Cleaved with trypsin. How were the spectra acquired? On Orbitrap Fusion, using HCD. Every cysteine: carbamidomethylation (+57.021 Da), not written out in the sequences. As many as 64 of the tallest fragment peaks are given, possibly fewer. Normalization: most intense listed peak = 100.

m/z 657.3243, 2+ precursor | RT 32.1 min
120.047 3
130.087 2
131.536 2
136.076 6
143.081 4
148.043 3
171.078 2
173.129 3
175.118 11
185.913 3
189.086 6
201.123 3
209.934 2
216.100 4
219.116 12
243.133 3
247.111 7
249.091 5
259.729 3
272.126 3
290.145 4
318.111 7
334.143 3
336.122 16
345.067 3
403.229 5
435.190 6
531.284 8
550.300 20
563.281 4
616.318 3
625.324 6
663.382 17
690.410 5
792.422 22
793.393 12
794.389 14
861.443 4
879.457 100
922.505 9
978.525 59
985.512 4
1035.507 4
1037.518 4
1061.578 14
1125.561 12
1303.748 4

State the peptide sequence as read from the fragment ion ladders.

The precursor at m/z 657.3243 with charge 2+ has a neutral mass of 1312.634 Da.

y ions, from the C-terminus, starting at water plus a proton (19.018):
y1 175.118: +156.100 = R
y2 290.145: +115.027 = D
y3 403.229: +113.084 = L/I
y4 550.300: +147.071 = F
y5 663.382: +113.082 = L/I
y6 792.422: +129.040 = E
y7 879.457: +87.035 = S
y8 978.525: +99.068 = V
y9 1125.561: +147.036 = M(+15.99)
Intact peptide (MH+) less the final y ion: 188.08 = maybe G + M, or S + T; order not shown

The b series goes from the N-terminus, and its starting value is a proton (1.007):
b2 189.086: +188.079 = maybe G + M, or S + T; order not shown
b3 336.122: +147.036 = M(+15.99)
b4 435.190: +99.068 = V

So far the sequence reads {188.079}M(+15.99)VSELFLDR, with masses in place of the unread parts. I and L are not distinguished.

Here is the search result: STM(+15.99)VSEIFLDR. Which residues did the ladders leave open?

ST accounts for the 188.079 gap (calc. 188.080).
Whole peptide: calculated 1312.633 Da, measured 1312.634.

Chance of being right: 99%
Peak assignments:
- 171.078: b2-18
- 175.118: y1
- 189.086: b2
- 219.116: int(M(+15.99)V-28)
- 243.133: int(EI)
- 247.111: int(M(+15.99)V)
- 249.091: int(TM(+15.99))
- 272.126: b3-64
- 290.145: y2
- 318.111: b3-18
- 334.143: int(M(+15.99)VS)
- 336.122: b3
- 403.229: y3
- 435.190: b4
- 531.284: y9-64(2+)
- 550.300: y4
- 563.281: y9(2+)
- 625.324: precursor-64(2+)
- 663.382: y5
- 792.422: y6
- 861.443: y7-18
- 879.457: y7
- 978.525: y8
- 1125.561: y9